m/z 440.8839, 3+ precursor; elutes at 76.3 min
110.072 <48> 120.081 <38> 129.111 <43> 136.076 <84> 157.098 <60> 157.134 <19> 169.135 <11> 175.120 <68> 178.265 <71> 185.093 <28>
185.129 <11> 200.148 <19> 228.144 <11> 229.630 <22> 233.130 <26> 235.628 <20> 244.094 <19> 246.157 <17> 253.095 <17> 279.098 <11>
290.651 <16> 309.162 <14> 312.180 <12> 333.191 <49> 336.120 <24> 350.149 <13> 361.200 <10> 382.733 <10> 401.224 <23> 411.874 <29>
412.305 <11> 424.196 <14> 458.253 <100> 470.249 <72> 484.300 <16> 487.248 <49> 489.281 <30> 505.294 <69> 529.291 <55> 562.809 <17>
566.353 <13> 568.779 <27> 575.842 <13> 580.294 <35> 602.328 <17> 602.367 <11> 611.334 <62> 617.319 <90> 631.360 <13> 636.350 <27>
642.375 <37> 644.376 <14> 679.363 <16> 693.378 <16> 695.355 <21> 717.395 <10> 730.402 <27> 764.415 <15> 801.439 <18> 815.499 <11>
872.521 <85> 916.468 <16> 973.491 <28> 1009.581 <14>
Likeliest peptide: SPYGDALFHSAR, secure
Modified residues: none | Elemental formula: C59H85N17O18 | Theoretical neutral mass: 1319.6258 Da | Explained intensity: 47% | Cleavages seen: 11 of 11 | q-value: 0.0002 | Protein's organism: Rhizobium etli | Order not shown by the fragments: none
Fragment ions: 617.319 -> y5+, 136.076 -> imm(Y), 470.249 -> y4+, 175.120 -> y1+, 157.098 -> a2+, 487.248 -> y9++, 333.191 -> y3+, 110.072 -> imm(H), 120.081 -> imm(F), 411.874 -> y11+++, 185.093 -> b2+, 973.491 -> y9+, 568.779 -> y10++, 730.402 -> y6+, 336.120 -> YGD internal, 401.224 -> y7++, 235.628 -> y4++, 244.094 -> GDA internal, 157.134 -> AL-CO internal, 801.439 -> y7+, 246.157 -> y2+, 916.468 -> y8+, 309.162 -> y5++, 185.129 -> AL internal, 228.144 -> y2-H2O+

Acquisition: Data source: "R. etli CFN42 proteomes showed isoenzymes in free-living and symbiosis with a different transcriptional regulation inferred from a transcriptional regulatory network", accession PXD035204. The sample was sourced from Rhizobium etli CFN 42. Recorded for this sample: strain: CFN42; material: bacteroids from root nodules; setting: symbiosis with Phaseolus vulgaris; time: 18 days post-inoculation. The sample was digested using trypsin. For these measurements the instrument was LTQ and fragmentation was done by HCD.